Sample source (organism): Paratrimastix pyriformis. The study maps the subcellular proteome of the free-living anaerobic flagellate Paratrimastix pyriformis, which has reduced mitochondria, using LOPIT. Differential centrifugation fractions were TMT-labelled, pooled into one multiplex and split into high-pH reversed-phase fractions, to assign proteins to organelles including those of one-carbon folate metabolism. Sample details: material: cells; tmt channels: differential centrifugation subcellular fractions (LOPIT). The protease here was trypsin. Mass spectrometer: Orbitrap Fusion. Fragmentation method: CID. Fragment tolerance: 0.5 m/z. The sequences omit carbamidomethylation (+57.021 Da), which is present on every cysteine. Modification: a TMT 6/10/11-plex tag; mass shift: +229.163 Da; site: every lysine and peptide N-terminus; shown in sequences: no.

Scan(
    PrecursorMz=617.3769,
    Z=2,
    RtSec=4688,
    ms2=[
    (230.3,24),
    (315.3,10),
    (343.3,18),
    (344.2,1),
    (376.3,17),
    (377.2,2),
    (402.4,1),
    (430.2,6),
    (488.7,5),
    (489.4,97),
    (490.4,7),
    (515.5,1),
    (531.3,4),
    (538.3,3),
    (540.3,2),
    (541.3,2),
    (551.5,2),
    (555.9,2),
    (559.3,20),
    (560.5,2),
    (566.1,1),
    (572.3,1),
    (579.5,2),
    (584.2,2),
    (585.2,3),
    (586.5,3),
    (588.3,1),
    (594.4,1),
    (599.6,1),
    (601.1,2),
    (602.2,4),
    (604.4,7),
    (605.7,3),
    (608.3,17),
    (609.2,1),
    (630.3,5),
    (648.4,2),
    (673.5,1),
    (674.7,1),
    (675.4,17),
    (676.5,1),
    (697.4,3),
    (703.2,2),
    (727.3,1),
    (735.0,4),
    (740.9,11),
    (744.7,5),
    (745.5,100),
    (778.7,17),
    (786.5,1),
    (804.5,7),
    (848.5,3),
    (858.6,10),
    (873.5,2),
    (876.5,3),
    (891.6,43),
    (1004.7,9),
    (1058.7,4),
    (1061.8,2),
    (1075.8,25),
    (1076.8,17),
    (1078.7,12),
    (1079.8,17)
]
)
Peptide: LSEADLK
Confidence in the match: 55%
Alternatives: ISEADIK, probability 40%
Peak assignments (top candidate): 745.5: b5, 489.4: y2, 891.6: y6, 559.3: b3, 343.3: b1, 608.3: parent-H2O 2+, 675.4: y4, 376.3: y1, 315.3: a1, 858.6: b6, 604.4: y3, 490.4: y2 isotope, 804.5: y5, 430.2: b2, 630.3: b4, 531.3: a3, 586.5: y3-H2O, 560.5: b3 isotope, 377.2: y1 isotope, 676.5: y4 isotope